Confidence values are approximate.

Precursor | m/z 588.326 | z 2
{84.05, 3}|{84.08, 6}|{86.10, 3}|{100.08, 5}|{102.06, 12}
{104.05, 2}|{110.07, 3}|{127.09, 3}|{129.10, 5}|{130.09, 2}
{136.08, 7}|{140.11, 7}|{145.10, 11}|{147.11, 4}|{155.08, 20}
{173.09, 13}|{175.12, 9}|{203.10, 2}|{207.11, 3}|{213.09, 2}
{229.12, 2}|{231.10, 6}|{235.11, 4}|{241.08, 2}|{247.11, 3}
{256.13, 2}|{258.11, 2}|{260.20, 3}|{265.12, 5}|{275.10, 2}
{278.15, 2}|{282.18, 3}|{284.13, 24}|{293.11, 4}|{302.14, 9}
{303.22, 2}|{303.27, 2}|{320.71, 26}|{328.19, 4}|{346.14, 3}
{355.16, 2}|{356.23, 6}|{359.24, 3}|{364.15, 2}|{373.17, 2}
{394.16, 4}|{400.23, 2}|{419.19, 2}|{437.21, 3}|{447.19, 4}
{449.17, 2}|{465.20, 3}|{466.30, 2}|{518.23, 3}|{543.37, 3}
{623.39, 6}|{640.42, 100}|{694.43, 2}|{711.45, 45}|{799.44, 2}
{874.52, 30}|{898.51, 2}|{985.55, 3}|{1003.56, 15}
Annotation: {"175.12": "y1", "359.24": "y2", "543.37": "y3", "640.42": "y4", "320.71": "y4++", "711.45": "y5", "356.23": "y5++", "874.52": "y6", "1003.56": "y7", "173.09": "b2", "302.14": "b3", "465.20": "b4", "623.39": "y4-NH3", "694.43": "y5-NH3", "985.55": "y7-H2O", "155.08": "b2-H2O", "284.13": "b3-H2O", "447.19": "b4-H2O", "518.23": "b5-H2O", "145.10": "a2", "437.21": "a4", "203.10": "internal-TE-CO", "207.11": "internal-YA-CO", "213.09": "internal-TE-H2O", "231.10": "internal-TE", "235.11": "internal-YA", "265.12": "internal-EY-CO", "275.10": "internal-EY-H2O", "282.18": "internal-PK[Propionyl]", "293.11": "internal-EY", "346.14": "internal-EYA-H2O", "364.15": "internal-EYA", "394.16": "internal-TEY", "466.30": "internal-PK[Propionyl]K[Propionyl]", "84.05": "Imm-E-H2O", "102.06": "Imm-E", "136.08": "Imm-Y"}
Putative peptide: ATEYAPK[Propionyl]K[Propionyl]R
ID confidence: 0.90
Competing matches: -
Modifications: propionylation on K7 and propionylation on K8 | Chemical formula: C53H86N14O16 | Calculated monoisotopic mass: 1174.6346 Da | Intensity explained: 84% | Bonds covered: 7 of 8 | Taxon: Homo sapiens | Neutral mass: 1174.637 Da | Order not fixed by the main ion series: A1-T2

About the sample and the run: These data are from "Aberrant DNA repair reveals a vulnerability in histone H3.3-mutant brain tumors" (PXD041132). Species of origin: Homo sapiens. Recorded for this sample: strain: U2OS; material: cells (histone gel bands from total extract). Enzyme: trypsin. The mass spectrometer used was Q Exactive HF, with HCD as the fragmentation method.